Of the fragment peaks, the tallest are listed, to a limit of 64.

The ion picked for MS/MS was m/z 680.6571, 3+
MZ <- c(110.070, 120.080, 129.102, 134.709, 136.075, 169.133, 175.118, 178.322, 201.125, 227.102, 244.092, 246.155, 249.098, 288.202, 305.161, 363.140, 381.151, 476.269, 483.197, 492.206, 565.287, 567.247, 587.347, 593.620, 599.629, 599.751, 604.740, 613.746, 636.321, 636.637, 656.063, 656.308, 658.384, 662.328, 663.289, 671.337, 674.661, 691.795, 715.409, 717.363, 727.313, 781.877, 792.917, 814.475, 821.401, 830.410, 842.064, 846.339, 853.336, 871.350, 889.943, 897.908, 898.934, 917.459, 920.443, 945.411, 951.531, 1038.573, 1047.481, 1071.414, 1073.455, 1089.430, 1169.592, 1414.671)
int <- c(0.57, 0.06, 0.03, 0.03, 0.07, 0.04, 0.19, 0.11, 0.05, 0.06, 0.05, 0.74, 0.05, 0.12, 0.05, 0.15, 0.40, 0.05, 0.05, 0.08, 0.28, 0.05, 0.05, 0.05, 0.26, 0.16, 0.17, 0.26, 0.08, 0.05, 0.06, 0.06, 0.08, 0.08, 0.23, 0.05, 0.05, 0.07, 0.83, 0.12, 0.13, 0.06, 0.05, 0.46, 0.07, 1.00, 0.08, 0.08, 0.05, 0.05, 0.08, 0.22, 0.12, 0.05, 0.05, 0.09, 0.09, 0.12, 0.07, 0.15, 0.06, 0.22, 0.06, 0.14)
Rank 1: DQHPEYTMSHVGAILDAR
Estimated probability: 0.99
Molecular formula: C87H134N26O29S
Precursor error: -1.8 ppm
Intensity explained: 76%
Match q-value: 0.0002
Stretches of unproven order: D1-Q2, Y6-T7, I14-D16
Fragment annotation:
110.07 → imm(H)
136.08 → imm(Y)
175.12 → y1
227.10 → int. PE
244.09 → b2
246.16 → y2
363.14 → b3-H2O
381.15 → b3
476.27 → y9++
587.35 → y5
599.63 → y16+++
604.74 → b10-H2O++
613.75 → b10++
658.38 → y6
663.29 → b11++
674.66 → precursor-H2O+++
691.80 → b12++
715.41 → y7
717.36 → y13++
727.31 → b13++
781.88 → y14++
814.48 → y8
821.40 → y15-H2O++
830.41 → y15++
853.34 → b7-H2O
871.35 → b7
889.94 → y16-H2O++
897.91 → b16++
898.93 → y16++
951.53 → y9
1038.57 → y10
1071.41 → b9-H2O
1089.43 → b9
1169.59 → y11

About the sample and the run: Species listed for the study: Yarrowia lipolytica and Rhodotorula toruloides. Sample conditions: strain: IFO0880; material: cells; method: label-free data-dependent acquisition, Orbitrap Fusion Lumos. Cleavage enzyme: trypsin. Fragmentation = HCD.